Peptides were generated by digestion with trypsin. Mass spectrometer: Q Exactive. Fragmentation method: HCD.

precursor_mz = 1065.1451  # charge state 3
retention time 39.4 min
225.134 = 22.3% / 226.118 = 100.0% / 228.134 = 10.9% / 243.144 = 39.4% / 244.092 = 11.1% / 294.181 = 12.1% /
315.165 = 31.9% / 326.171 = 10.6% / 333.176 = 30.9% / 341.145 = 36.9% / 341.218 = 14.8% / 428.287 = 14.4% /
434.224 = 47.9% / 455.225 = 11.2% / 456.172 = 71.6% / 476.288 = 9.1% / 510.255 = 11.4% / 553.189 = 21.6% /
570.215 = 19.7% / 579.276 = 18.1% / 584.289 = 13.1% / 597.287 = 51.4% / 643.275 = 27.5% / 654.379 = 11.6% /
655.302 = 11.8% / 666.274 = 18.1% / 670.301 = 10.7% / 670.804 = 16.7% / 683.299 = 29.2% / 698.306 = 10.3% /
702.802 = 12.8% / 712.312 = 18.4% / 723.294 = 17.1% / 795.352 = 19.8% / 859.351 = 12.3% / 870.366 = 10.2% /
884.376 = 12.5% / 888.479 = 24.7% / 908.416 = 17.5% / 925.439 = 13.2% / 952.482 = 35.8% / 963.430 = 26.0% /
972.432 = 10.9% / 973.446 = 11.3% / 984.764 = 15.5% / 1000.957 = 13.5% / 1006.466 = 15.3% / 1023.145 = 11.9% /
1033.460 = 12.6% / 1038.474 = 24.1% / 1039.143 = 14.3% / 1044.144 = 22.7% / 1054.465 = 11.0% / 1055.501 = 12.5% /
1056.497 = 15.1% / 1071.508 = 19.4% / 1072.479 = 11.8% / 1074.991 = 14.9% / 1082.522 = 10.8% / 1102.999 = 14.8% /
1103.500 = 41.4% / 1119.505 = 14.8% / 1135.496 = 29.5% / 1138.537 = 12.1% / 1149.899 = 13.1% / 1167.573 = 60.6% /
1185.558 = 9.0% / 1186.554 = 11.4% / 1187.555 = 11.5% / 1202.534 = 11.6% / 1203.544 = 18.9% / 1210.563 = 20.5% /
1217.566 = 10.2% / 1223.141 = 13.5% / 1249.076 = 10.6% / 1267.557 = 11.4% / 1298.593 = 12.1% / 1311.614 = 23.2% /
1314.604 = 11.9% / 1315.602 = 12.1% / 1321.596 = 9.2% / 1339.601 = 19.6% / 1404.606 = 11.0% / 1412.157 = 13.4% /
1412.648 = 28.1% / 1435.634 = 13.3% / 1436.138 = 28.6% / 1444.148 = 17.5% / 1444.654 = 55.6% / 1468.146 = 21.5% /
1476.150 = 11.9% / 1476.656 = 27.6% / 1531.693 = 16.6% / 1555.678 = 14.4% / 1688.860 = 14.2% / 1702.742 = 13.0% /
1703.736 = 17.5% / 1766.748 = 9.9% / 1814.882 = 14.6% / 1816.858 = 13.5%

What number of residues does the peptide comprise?
It contains 27 residues.

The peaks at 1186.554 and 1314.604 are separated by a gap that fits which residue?
Gap 128.050: glutamine (Q), residue mass 128.059.

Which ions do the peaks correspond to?
y(3) +EGK at 333.176, y(4) +T at 434.224, y(5) +Y at 597.287, y(6) +D at 712.312, y(7) +M(ox) at 859.351, y(8) +I at 972.432, y(9) +F at 1119.505, y(14) at 1766.748, y(25)(2+) at 1476.150, b(2) +NK at 243.144, b(4) +PD at 455.225, b(6) +QD at 698.306, b(8) +NL at 925.439, b(11) +GFG at 1186.554, b(12) +Q at 1314.604, y(3)-H2O at 315.165, y(5)-H2O at 579.276, y(7)-CH4SO at 795.352, y(9)-CH4SO at 1055.501, y(10)-CH4SO at 1202.534, y(11)-CH4SO at 1339.601, y(13)-CH4SO at 1555.678, y(14)-CH4SO at 1702.742, y(25)-CH4SO(2+) at 1444.148, y(26)-NH3(2+) at 1531.693, b(2)-H2O at 225.134, b(2)-NH3 at 226.118, b(6)-NH3(2+) at 341.145, b(8)-NH3 at 908.416, b(19)-NH3(2+) at 1102.999, internal PDQD at 456.172, internal PDQDN at 570.215, internal PDQDNL at 683.299, y(9)-CH4SO M+1 at 1056.497, b(11) M+1 at 1187.555, b(12) M+1 at 1315.602, y(25)-CH4SO(2+) M+1 at 1444.654, y(25)(2+) M+1 at 1476.656, y(14)-CH4SO M+1 at 1703.736

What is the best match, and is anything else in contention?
{"NKPDQDNLGFGQIFTDHM(ox)FIM(ox)DYTEGK": "confident, 99%"}

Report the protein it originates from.
Branched-chain-amino-acid aminotransferase (Cthe_0856, A3DDR1, Acetivibrio thermocellus), residues 15 to 41.